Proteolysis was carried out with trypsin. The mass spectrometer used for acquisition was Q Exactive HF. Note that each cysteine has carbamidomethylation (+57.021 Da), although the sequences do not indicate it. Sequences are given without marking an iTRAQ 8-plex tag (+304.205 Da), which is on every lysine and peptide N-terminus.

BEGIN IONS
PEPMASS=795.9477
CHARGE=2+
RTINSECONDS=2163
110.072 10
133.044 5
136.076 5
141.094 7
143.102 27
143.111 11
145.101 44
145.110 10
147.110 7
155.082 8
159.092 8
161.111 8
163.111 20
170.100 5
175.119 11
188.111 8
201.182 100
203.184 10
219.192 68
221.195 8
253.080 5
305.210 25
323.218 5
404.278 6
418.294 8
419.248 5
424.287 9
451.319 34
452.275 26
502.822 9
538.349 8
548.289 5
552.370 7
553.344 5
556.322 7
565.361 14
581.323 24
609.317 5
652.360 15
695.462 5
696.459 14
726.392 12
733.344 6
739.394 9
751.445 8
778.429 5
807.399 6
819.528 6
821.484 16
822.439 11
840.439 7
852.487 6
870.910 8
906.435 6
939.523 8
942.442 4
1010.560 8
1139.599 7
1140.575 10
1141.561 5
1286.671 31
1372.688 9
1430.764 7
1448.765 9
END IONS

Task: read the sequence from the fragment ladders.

The precursor at m/z 795.9477, charge 2+, has a neutral mass of 1589.881 Da.

The y series goes from the C-terminus, and its starting value is water plus a proton (19.018):
y1 451.319: +432.301 = K(+304.21)
y2 565.361: +114.042 = N
y3 751.445: +186.084 = W
y4 852.487: +101.042 = T
y5 939.523: +87.036 = S
y6 1010.560: +71.037 = A
y7 1139.599: +129.039 = E
Spacing between the final y ion and MH+: 451.29 = F with the terminal +304.21

The b ladder begins at 1.007 (a proton) and is read from the N-terminus:
b1 452.275: +451.268 = F with the terminal +304.21
b2 581.323: +129.048 = E
b3 652.360: +71.037 = A
b4 739.394: +87.034 = S
b5 840.439: +101.045 = T
b7 1140.575: +300.136 = a gap that may be H + Y, or N + W (this step gives no order)
From the last b ion to the whole peptide (MH+ - H2O): 432.30 = K(+304.21)

Peptide matched to the spectrum: FEASTWNK, computed mass 1589.866 Da.

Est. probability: 0.90
What each peak is: [(451.319, "y1"), (565.361, "y2"), (751.445, "y3"), (852.487, "y4"), (939.523, "y5"), (1010.560, "y6"), (1139.599, "y7"), (452.275, "b1"), (581.323, "b2"), (652.360, "b3"), (739.394, "b4"), (840.439, "b5"), (1140.575, "b7"), (822.439, "b5-18"), (424.287, "a1"), (159.092, "W immonium"), (305.210, "tag ion")]